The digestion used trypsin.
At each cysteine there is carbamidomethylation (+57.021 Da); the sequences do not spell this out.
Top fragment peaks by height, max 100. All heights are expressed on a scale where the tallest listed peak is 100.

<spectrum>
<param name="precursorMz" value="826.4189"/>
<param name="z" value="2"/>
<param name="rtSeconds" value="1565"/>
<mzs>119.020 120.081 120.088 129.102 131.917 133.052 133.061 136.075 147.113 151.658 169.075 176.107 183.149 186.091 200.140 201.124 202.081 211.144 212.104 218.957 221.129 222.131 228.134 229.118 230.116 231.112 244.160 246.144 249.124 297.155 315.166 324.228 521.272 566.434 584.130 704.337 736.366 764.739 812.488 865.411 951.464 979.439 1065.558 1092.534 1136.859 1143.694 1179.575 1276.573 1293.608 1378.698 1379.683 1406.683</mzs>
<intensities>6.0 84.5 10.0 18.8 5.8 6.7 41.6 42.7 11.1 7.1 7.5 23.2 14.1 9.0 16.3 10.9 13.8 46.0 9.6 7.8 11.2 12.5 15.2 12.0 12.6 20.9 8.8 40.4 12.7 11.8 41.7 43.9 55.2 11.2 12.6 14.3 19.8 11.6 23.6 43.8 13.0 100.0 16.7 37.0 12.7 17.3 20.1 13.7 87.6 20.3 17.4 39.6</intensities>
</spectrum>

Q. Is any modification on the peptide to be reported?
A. Negative.

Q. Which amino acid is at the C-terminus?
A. N (asparagine).

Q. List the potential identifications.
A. RLSDTYENLSNLLN (confident, 99%)

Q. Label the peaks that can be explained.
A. y1 +N = 133.061; y2 +L = 246.144; b6 = 736.366; b7 +E = 865.411; b8 +N = 979.439; b9 +L = 1092.534; b10 +S = 1179.575; b11 +N = 1293.608; b12 +L = 1406.683; y2-H2O = 228.134; y2-NH3 = 229.118; b11-NH3 = 1276.573; a8 = 951.464; a12 = 1378.698; LS internal = 201.124; SN internal = 202.081; NLS-H2O internal = 297.155; NLS internal = 315.166; Y immonium = 136.075; a12 M+1 = 1379.683

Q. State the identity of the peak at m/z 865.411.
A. That's b7 at m/z 865.411, in other words the first 7 residues (RLSDTYE), charge 1+.